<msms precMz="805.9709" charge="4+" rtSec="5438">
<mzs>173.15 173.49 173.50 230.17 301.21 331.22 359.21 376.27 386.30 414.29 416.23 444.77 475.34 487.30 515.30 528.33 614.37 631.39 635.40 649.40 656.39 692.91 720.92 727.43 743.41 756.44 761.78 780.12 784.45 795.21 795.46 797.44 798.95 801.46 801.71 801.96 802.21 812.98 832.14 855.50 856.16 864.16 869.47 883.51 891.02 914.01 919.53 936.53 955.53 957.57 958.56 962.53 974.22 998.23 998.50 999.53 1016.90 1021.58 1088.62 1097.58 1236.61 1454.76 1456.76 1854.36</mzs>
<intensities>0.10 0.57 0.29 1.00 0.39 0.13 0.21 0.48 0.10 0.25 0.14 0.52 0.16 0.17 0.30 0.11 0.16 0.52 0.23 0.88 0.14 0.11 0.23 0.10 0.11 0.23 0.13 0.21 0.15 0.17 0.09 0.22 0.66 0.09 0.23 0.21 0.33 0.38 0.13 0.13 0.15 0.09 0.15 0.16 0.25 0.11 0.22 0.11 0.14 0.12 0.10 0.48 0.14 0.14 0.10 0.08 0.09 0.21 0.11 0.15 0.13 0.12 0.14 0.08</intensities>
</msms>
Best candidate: (tmt)-AINQAGVGK(tmt)PSDLAGPVVAETRPGTK(tmt) (confidence 99%)
Molecular formula: C133[13C]12H245N36[15N]3O42
Calculated mass: 3219.8548 Da
Error: -0.1 ppm
Share of listed intensity explained: 65%
Fragment ions: 230.17 -> tag ion | 649.40 -> b9^2 | 798.95 -> b12^2 | 631.39 -> y4 | 444.77 -> y6^2 | 962.53 -> y17^2 | 376.27 -> y1 | 301.21 -> b1 | 812.98 -> y14^2 | 802.21 -> precursor-NH3^4+2i | 414.29 -> b2 | 891.02 -> b14^2 | 801.71 -> precursor-NH3^4 | 720.92 -> y12^2 | 756.44 -> y13^2 | 919.53 -> b15^2 | 801.96 -> precursor-NH3^4+i | 780.12 -> y19^3 | 883.51 -> b7 | 614.37 -> y4-NH3 | 784.45 -> b6 | 656.39 -> b4 | 974.22 -> y25^3 | 832.14 -> y21^3 | 855.50 -> b13^2 | 936.53 -> y24^3 | 914.01 -> y16^2 | 1088.62 -> y8 | 528.33 -> b3 | 727.43 -> b5 | 386.30 -> a2 | 801.46 -> precursor-H2O^4 | 864.16 -> b22^3

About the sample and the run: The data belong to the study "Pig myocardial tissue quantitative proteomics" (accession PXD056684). Organism(s): Sus scrofa domesticus. Experimental condition: strain: Large White; material: myocardial tissue. Peptides were produced with trypsin as the protease. Run on Orbitrap Fusion, fragmented with HCD.